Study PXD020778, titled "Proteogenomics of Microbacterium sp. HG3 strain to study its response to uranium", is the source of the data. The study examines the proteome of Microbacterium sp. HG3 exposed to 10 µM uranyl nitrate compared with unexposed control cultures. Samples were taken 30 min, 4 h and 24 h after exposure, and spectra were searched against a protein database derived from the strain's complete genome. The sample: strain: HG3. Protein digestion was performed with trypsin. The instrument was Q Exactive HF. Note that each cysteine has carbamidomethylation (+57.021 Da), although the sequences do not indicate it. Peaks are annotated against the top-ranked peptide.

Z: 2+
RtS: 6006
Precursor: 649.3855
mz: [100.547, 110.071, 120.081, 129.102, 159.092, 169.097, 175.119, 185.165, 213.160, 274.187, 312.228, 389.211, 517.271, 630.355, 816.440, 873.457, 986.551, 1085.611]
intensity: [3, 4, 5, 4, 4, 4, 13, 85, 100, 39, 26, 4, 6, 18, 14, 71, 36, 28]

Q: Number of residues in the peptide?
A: 11 residues.

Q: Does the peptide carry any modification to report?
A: The answer is no.

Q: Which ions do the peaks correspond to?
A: 159.092 W immonium | 175.119 y1 | 185.165 a2 | 213.160 b2 | 274.187 y2 | 312.228 b3 | 389.211 y3 | 517.271 y4 | 630.355 y5 | 816.440 y6 | 873.457 y7 | 986.551 y8 | 1085.611 y9

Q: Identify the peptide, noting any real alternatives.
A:
1) LVVLGWLQDVR - 0.99

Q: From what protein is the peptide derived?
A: Probable replication restart protein PriA (priA, A0AAJ6AQR5, Microbacterium maritypicum), residues 308 to 318 (other genes whose proteins hold it: 1).

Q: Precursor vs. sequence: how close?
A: The calculated m/z comes out at 649.3850, for an error of +0.8 ppm.

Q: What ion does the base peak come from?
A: The m/z 213.160 peak is b2, meaning the first 2 residues (LV), charge 1+.

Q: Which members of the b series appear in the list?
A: b2 and b3.